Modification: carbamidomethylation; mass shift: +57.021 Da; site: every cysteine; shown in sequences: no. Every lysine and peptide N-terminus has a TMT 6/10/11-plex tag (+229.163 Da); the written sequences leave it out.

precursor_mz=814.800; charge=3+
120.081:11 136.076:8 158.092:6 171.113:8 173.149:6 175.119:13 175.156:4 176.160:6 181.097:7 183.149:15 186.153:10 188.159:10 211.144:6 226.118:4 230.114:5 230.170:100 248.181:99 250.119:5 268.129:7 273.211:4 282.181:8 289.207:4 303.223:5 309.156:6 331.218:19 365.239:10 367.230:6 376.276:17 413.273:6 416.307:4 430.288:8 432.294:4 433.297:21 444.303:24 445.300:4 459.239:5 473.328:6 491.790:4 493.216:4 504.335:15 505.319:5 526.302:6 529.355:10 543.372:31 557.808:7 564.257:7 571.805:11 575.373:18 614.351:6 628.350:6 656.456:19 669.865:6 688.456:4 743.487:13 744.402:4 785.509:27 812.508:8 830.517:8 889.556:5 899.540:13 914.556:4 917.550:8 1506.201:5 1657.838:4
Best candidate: TLVLSSSPTSPTQEPLAAGK (confidence 99%)
Modified residues: only the fixed ones | Chemical formula: C102[13C]8H186N24[15N]2O35 | Theoretical neutral mass: 2441.3783 Da | Matched intensity: 50% | Source protein: Rab-3A-interacting protein (Rab3ip, Q62739) | Residues: 241-260 | Species: Rattus norvegicus | Neutral mass: 2441.378 Da | Order not shown by the fragments: P8-Q13
Ion assignments: 376.276 y1+ | 433.297 y2+ | 504.335 y3+ | 575.373 y4+ | 688.456 y5+ | 785.509 y6+ | 914.556 y7+ | 331.218 b1+ | 444.303 b2+ | 543.372 b3+ | 656.456 b4+ | 743.487 b5+ | 830.517 b6+ | 917.550 b7+ | 812.508 b6-H2O+ | 899.540 b7-H2O+ | 303.223 a1+ | 416.307 a2+ | 889.556 a7+ | 282.181 internal PLA | 413.273 internal LVLS | 230.170 intact tag

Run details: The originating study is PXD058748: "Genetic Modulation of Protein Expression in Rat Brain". The origin of the sample is Rattus norvegicus. Recorded for this sample: material: whole brain. Enzyme: trypsin. Peptides were fragmented with HCD and the spectra were recorded on Orbitrap Fusion.